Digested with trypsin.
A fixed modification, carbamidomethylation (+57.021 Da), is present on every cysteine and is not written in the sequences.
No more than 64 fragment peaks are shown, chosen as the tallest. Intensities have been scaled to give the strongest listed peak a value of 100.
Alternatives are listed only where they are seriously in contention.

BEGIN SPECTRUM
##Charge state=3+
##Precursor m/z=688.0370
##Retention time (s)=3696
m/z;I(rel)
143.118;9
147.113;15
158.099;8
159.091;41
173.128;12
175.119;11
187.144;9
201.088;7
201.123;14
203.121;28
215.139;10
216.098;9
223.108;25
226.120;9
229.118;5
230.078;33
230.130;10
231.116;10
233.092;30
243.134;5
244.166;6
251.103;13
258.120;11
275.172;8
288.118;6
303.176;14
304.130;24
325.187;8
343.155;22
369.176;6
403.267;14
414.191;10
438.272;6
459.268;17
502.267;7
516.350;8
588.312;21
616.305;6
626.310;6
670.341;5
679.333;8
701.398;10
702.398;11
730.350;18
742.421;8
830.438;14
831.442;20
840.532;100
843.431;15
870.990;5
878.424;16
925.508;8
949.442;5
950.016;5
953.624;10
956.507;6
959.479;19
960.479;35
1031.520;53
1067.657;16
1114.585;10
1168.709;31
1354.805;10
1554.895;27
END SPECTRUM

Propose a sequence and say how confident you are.
YSAWAESVTNLPQVIKQK
Match confidence: 99%

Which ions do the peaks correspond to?
y7 (840.532), imm(W) (159.091), y10 (1168.709), b2-H2O (233.092), y14 (1554.895), a2 (223.108), b3-H2O (304.130), y9 (1067.657), y1 (147.113), y3 (403.267), b2 (251.103), y12 (1354.805), y8 (953.624), y4 (516.350), y2 (275.172), internal NLP (325.187), y13²⁺ (742.421), internal LPQV (438.272), internal AES (288.118), y17²⁺ (950.016), y15²⁺ (870.990)
Probable co-eluting peptide: DNLAEELEGVAGR [z=2] - y1 (175.119), b2 (230.078), y3 (303.176), y5 (459.268), y6 (588.312), y7 (701.398), y8 (830.438), y9 (959.479)